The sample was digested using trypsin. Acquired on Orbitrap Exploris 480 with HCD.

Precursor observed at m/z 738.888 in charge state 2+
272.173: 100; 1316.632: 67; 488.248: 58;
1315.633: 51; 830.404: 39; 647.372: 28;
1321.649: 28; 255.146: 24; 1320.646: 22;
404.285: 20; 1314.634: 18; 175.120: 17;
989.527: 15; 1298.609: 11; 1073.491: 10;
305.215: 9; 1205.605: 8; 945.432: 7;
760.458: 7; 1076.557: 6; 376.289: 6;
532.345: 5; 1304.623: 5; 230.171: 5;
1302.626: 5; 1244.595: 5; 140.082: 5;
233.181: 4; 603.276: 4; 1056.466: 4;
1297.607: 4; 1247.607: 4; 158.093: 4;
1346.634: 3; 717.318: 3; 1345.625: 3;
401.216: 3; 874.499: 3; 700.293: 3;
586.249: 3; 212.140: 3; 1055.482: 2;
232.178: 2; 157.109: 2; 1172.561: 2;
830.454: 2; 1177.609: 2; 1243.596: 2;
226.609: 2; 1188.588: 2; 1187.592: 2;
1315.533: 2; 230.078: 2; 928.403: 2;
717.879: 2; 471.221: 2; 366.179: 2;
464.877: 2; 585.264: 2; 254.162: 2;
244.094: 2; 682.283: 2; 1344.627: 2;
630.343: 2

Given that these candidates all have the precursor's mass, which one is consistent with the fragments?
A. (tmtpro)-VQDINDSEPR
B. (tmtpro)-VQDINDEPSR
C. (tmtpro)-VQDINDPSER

It is A, (tmtpro)-VQDINDSEPR. Tally of matched b and y ions: 17 for A, 14 for B and 14 for C.

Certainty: very high, 99%
Peak labels: 272.17 is y2+; 488.25 is y4+; 830.40 is y7+; 647.37 is b3+; 255.15 is y2-NH3+; 404.29 is b1+; 175.12 is y1+; 989.53 is b6+; 1073.49 is y9+; 305.22 is intact tag; 1205.61 is b8+; 945.43 is y8+; 760.46 is b4+; 1076.56 is b7+; 376.29 is a1+; 532.35 is b2+; 603.28 is y5+; 1056.47 is y9-NH3+; 158.09 is y1-NH3+; 717.32 is y6+; 401.22 is y3+; 874.50 is b5+; 700.29 is y6-NH3+; 586.25 is y5-NH3+; 1055.48 is y9-H2O+; 157.11 is y1-H2O+; 1177.61 is a8+; 1188.59 is b8-H2O+ isotope; 1187.59 is b8-H2O+; 230.08 is int(ND); 928.40 is y8-NH3+; 471.22 is y4-NH3+; 585.26 is y5-H2O+; 254.16 is y2-H2O+; 244.09 is int(QD); 630.34 is b3-NH3+